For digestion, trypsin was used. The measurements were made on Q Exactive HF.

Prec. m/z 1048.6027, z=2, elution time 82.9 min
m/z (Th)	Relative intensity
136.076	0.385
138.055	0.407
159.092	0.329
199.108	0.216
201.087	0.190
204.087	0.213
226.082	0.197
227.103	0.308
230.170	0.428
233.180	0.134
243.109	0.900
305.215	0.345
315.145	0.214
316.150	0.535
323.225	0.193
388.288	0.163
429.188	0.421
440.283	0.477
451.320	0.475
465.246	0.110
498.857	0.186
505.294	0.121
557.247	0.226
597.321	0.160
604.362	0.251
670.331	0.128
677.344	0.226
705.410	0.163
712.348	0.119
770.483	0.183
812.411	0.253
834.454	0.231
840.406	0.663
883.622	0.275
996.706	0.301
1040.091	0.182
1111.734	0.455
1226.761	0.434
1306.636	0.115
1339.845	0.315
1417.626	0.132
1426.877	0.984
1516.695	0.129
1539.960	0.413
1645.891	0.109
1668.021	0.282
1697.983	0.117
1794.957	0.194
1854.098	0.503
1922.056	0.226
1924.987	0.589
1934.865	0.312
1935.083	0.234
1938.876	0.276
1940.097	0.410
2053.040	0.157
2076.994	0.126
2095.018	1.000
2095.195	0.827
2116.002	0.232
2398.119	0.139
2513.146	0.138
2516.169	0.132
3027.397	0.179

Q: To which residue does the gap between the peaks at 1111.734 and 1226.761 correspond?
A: It works out to 115.027, which fits aspartate (D) (residue mass 115.027).

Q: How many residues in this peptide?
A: The peptide has 12 residues.

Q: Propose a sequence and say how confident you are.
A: NQWQLSLDDLK(tmtpro)K(tmtpro)
Chance of being right: 99%

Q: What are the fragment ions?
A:
m/z 159.09: imm. W
m/z 226.08: b2-NH3+
m/z 243.11: b2+
m/z 305.22: intact tag
m/z 316.15: int SLD
m/z 429.19: b3+
m/z 451.32: y1+
m/z 557.25: b4+
m/z 670.33: b5+
m/z 770.48: y8++
m/z 883.62: y2+
m/z 996.71: y3+
m/z 1040.09: prec-NH3++
m/z 1111.73: y4+
m/z 1226.76: y5+
m/z 1339.85: y6+
m/z 1426.88: y7+
m/z 1539.96: y8+
m/z 1645.89: b11+
m/z 1668.02: y9+
m/z 1854.10: y10+

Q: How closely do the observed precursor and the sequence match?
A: The m/z should be 1048.6034 in theory, so the error is -0.7 ppm.

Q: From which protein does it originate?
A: 2',3'-cyclic-nucleotide 3'-phosphodiesterase (Cnp, P13233), residues 164 to 175.

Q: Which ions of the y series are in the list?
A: y1, y2, y3, y4, y5, y6, y7, y8, y9 and y10.

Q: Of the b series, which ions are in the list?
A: b2, b3, b4, b5 and b11.